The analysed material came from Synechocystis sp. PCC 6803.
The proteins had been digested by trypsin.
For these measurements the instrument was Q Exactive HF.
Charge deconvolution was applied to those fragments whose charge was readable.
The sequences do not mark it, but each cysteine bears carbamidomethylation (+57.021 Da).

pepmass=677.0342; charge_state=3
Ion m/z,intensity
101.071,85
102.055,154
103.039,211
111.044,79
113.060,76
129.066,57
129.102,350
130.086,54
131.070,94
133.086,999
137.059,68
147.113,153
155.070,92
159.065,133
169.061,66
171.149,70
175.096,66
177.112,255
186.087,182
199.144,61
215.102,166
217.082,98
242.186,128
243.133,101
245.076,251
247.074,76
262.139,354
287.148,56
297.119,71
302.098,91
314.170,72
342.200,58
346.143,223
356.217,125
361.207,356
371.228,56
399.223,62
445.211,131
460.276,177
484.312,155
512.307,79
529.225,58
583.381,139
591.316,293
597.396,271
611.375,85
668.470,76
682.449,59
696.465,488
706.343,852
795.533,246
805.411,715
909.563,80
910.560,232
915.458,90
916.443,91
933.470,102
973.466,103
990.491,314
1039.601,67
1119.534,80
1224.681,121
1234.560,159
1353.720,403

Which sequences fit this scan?
LKIEIVVDEGQVDMVVDK 99%

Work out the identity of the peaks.
immonium Q = 101.07 | immonium E = 102.06 | y_1-H2O = 129.10 | y_1-NH3 = 130.09 | y_1 = 147.11 | int. VV-CO = 171.15 | int. GQ = 186.09 | int. VV = 199.14 | int. VD = 215.10 | int. DE-CO = 217.08 | b_2 = 242.19 | int. IE = 243.13 | int. DE = 245.08 | int. DM = 247.07 | y_2 = 262.14 | int. DEG = 302.10 | int. VVD = 314.17 | int. EIV = 342.20 | int. VDM = 346.14 | int. IEI = 356.22 | y_3 = 361.21 | int. KIE = 371.23 | int. VDMV = 445.21 | y_4 = 460.28 | b_4 = 484.31 | y_5 = 591.32 | b_5 = 597.40 | a_6 = 668.47 | b_6 = 696.47 | y_6 = 706.34 | b_7 = 795.53 | y_7 = 805.41 | b_8 = 910.56 | y_8-H2O = 915.46 | y_8-NH3 = 916.44 | y_8 = 933.47 | y_9-NH3 = 973.47 | y_9 = 990.49 | b_9 = 1039.60 | y_10 = 1119.53 | b_11 = 1224.68 | y_11 = 1234.56

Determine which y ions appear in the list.
y1, y2, y3, y4, y5, y6, y7, y8, y9, y10 and y11.

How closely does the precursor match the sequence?
The error is -0.3 ppm relative to the theoretical m/z of 677.0344.

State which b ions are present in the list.
b2, b4, b5, b6, b7, b8, b9 and b11.